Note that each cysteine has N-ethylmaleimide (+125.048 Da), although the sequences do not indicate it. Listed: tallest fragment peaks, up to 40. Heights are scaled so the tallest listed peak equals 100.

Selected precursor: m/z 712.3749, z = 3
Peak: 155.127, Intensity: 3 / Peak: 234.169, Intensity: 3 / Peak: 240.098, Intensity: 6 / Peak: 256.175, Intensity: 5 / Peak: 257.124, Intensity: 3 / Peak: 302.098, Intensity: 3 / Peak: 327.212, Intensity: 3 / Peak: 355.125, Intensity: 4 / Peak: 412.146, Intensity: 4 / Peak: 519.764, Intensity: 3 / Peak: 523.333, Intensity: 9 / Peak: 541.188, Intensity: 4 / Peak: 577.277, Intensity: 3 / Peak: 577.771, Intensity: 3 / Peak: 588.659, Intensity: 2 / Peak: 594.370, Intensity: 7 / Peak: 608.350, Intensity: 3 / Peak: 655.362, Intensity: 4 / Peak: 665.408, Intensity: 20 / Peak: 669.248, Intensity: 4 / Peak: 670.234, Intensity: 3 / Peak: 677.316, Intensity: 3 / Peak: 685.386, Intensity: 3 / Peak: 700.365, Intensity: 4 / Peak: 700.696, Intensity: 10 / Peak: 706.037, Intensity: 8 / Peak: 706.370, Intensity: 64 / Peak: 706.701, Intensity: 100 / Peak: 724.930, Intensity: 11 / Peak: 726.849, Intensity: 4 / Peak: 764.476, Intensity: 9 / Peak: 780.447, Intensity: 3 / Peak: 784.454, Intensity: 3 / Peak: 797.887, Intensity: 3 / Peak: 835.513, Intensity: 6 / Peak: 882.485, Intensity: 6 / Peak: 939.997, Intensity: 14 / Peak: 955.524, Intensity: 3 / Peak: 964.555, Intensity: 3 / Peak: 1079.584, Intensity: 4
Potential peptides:
1. QQDGEEPK(+8)K(+8)DEAVAAPVATK(+8) [99%]
Precursor error: +2.8 ppm
Cleavages seen: 14 of 19
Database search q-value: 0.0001
Organism: Drosophila melanogaster
Stretches of unproven order: G4-E6, P7-K8, P16-V17
Matched peaks:
Peak: 155.127, Intensity: 3 y_1 / Peak: 234.169, Intensity: 3 int. PK(+8) / Peak: 240.098, Intensity: 6 b_2-NH3 / Peak: 256.175, Intensity: 5 y_2 / Peak: 257.124, Intensity: 3 b_2 / Peak: 302.098, Intensity: 3 int. DGE / Peak: 327.212, Intensity: 3 y_3 / Peak: 355.125, Intensity: 4 b_3-NH3 / Peak: 412.146, Intensity: 4 b_4-NH3 / Peak: 519.764, Intensity: 3 b_9-H2O²⁺ / Peak: 523.333, Intensity: 9 y_5 / Peak: 541.188, Intensity: 4 b_5-NH3 / Peak: 577.277, Intensity: 3 b_10-H2O²⁺ / Peak: 577.771, Intensity: 3 b_10-NH3²⁺ / Peak: 588.659, Intensity: 2 y_17³⁺ / Peak: 594.370, Intensity: 7 y_6 / Peak: 608.350, Intensity: 3 y_12²⁺ / Peak: 655.362, Intensity: 4 none / Peak: 665.408, Intensity: 20 y_7 / Peak: 669.248, Intensity: 4 b_6-H2O / Peak: 670.234, Intensity: 3 b_6-NH3 / Peak: 677.316, Intensity: 3 b_12-H2O²⁺ / Peak: 685.386, Intensity: 3 int. PK(+8)K(+8)DEA / Peak: 700.365, Intensity: 4 none / Peak: 700.696, Intensity: 10 none / Peak: 706.037, Intensity: 8 none / Peak: 706.370, Intensity: 64 prec-H2O³⁺ / Peak: 706.701, Intensity: 100 prec-NH3³⁺ / Peak: 724.930, Intensity: 11 y_14²⁺ / Peak: 726.849, Intensity: 4 b_13-H2O²⁺ / Peak: 764.476, Intensity: 9 y_8 / Peak: 780.447, Intensity: 3 y_15-H2O²⁺ / Peak: 784.454, Intensity: 3 none / Peak: 797.887, Intensity: 3 b_15-H2O²⁺ / Peak: 835.513, Intensity: 6 y_9 / Peak: 882.485, Intensity: 6 y_17²⁺ / Peak: 939.997, Intensity: 14 y_18²⁺ / Peak: 955.524, Intensity: 3 none / Peak: 964.555, Intensity: 3 y_10 / Peak: 1079.584, Intensity: 4 y_11

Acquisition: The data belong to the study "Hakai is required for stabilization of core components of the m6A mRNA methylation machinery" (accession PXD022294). Sample from Drosophila melanogaster. Recorded for this sample: strain: S2R+; material: cells; silac mix: Hakai knockdown (heavy) vs lacZ control knockdown (light), forward. Digestion protease: trypsin. Instrument and fragmentation method: Q Exactive Plus, HCD.